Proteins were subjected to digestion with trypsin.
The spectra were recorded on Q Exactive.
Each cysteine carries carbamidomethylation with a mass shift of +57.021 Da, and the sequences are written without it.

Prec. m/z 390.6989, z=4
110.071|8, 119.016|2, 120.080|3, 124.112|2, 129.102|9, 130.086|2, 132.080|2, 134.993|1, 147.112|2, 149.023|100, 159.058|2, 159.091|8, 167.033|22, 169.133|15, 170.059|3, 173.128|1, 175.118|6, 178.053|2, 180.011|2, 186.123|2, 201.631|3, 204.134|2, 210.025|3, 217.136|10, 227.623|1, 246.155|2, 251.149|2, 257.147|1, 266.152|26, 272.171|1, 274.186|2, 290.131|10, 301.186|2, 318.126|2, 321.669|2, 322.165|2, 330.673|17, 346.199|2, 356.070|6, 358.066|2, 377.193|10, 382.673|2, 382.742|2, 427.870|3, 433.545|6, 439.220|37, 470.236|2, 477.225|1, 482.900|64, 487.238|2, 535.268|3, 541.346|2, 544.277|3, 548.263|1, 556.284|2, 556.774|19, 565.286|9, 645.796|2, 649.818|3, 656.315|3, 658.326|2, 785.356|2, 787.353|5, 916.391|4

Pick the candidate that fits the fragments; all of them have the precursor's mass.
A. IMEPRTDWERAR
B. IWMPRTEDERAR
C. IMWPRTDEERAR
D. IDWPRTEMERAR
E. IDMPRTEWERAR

C

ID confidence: 99%
Explained peaks: 159.091 W immonium; 175.118 y_1; 201.631 y_3 2+; 217.136 a_2; 246.155 y_2; 257.147 y_4-H2O 2+; 266.152 y_4 2+; 290.131 int(MW-CO); 318.126 int(MW); 321.669 y_5-H2O 2+; 330.673 y_5 2+; 377.193 y_9 3+; 439.220 y_10 3+; 470.236 int(PRTD); 482.900 y_11 3+; 556.284 y_9-H2O 2+; 556.774 y_9-NH3 2+; 565.286 y_9 2+; 649.818 y_10-NH3 2+; 658.326 y_10 2+